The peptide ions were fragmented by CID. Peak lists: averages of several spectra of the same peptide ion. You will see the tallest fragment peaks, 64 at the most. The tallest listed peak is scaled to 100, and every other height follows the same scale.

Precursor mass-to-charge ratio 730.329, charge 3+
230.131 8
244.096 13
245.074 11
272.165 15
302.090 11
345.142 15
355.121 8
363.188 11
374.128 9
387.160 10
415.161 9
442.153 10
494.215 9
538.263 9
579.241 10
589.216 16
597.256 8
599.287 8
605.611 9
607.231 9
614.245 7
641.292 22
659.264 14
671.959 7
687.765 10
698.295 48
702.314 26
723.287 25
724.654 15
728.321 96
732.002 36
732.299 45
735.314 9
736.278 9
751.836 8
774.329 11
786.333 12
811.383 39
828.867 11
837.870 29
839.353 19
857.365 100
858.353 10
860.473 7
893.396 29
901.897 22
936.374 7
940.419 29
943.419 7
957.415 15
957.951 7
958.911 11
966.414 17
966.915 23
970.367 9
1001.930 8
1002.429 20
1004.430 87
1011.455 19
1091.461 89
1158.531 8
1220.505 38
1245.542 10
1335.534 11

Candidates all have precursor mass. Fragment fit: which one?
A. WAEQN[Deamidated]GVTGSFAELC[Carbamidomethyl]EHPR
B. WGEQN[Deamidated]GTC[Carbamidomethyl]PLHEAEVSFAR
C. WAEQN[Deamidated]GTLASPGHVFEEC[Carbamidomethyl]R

A, that is, WAEQN[Deamidated]GVTGSFAELC[Carbamidomethyl]EHPR. Count the b and y ions that match: 16 for A, 3 for B and 7 for C.

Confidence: 99%
Identified fragments: y2 = 272.17; y4 = 538.26; y5 = 698.30; y6 = 811.38; y7 = 940.42; y8 = 1011.46; y9 = 1158.53; y10 = 1245.54; y12++ = 702.31; y13++ = 751.84; y15++ = 837.87; y16++ = 901.90; y17++ = 966.41; y18++ = 1001.93; b3 = 387.16; b7 = 786.33; y15-H2O++ = 828.87; y16-NH3++ = 893.40; y17-H2O++ = 957.42; a2 = 230.13; p-NH3+++ = 724.65; y17++ iso1 = 966.92